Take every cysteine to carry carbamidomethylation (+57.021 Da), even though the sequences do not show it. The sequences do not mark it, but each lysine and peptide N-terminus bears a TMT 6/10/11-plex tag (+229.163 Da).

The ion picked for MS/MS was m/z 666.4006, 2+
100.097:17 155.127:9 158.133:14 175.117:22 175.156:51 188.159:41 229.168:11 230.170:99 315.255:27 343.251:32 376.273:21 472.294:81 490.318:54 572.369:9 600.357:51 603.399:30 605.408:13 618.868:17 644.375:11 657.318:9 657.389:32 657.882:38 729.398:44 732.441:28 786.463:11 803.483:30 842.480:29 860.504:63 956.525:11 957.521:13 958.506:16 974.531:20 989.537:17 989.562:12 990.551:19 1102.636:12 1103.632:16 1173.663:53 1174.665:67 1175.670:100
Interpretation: LEGAEINK (prob. 99%)
Source protein: Kinesin-like protein (HaLaN_06528, A0A699YNF9); Precursor neutral mass: 1330.787 Da; Stretches of unproven order: none
Peaks accounted for: 230.17: whole tag; 315.26: a1; 343.25: b1; 376.27: y1; 472.29: b2; 490.32: y2; 600.36: b4; 603.40: y3; 657.39: p-H2O++; 657.88: p-NH3++; 729.40: b5; 732.44: y4; 786.46: y5-NH3; 803.48: y5; 842.48: b6; 860.50: y6; 956.53: b7; 957.52: b7 isotope; 989.54: y7

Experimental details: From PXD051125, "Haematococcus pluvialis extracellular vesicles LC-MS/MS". Experimental condition: organism: Haematococcus pluvialis; material: extracellular vesicles from culture medium; treatment: high light (350 µmol/m2/s) and sodium acetate (45 mM) stress; extract: exosome protein extraction kit, tryptic peptides; method: TMT labelling, HPLC fractionation, LC-MS/MS. Proteolysis was carried out with trypsin.